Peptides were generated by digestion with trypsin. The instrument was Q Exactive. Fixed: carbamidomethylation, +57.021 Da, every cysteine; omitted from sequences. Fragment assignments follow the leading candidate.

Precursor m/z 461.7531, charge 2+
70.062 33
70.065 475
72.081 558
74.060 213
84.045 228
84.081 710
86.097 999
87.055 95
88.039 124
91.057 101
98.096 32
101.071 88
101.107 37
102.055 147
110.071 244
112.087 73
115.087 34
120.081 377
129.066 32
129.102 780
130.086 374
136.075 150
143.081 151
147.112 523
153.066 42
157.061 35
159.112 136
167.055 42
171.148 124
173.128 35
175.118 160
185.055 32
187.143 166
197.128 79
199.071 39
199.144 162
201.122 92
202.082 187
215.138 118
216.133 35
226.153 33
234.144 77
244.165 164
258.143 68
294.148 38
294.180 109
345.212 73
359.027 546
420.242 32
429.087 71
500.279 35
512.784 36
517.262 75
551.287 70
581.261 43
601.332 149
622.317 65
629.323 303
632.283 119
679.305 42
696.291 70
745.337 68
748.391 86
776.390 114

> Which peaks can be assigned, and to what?
ion	m/z
y1	147.112
y2	294.180
b2	215.138
b4	500.279
b5	629.323
b6	776.390
y1-H2O	129.102
y1-NH3	130.086
b2-H2O	197.128
a1	74.060
a2	187.143
a5	601.332
a6	748.391
imm. E-H2O	84.045
imm. K-NH3	84.081
imm. L/I	86.097
imm. K	101.107
imm. E	102.055
imm. R-NH3	112.087
imm. F	120.081

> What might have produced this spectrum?
1) TIREEFK (85%)

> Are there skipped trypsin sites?
The peptide has 1, after R3.

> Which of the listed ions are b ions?
b2, b4, b5 and b6.

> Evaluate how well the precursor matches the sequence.
By calculation the m/z is 461.7533, which means an error of -0.4 ppm.